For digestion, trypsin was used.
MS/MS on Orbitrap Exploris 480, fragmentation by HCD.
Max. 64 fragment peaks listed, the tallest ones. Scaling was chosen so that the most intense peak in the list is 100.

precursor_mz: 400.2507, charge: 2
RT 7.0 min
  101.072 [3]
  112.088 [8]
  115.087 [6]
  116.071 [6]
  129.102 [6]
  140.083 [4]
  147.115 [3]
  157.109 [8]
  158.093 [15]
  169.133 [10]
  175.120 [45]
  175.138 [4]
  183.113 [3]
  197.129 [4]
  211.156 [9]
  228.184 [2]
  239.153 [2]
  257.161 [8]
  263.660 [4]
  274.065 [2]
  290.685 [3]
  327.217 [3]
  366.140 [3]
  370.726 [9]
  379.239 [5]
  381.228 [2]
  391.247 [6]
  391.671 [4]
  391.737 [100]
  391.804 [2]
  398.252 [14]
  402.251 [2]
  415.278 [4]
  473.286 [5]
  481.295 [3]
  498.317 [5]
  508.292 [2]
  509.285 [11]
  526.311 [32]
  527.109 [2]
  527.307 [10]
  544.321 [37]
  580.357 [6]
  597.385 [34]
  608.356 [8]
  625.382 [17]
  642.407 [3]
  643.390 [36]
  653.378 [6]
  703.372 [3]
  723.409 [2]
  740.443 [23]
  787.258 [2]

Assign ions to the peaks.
{"101.07": "immonium Q", "112.09": "immonium R-NH3", "157.11": "y1-H2O", "158.09": "y1-NH3", "175.12": "y1", "228.18": "a2", "239.15": "b2-NH3", "257.16": "y2-NH3", "263.66": "b5^2+", "327.22": "b3", "381.23": "b4-NH3", "391.25": "parent-H2O^2+", "391.74": "parent-NH3^2+", "398.25": "b4", "402.25": "y3", "473.29": "y4", "498.32": "a5", "509.29": "b5-NH3", "526.31": "b5", "544.32": "y5", "597.39": "a6", "608.36": "b6-NH3", "625.38": "b6", "643.39": "y6"}

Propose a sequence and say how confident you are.
RVAAQVR, 99%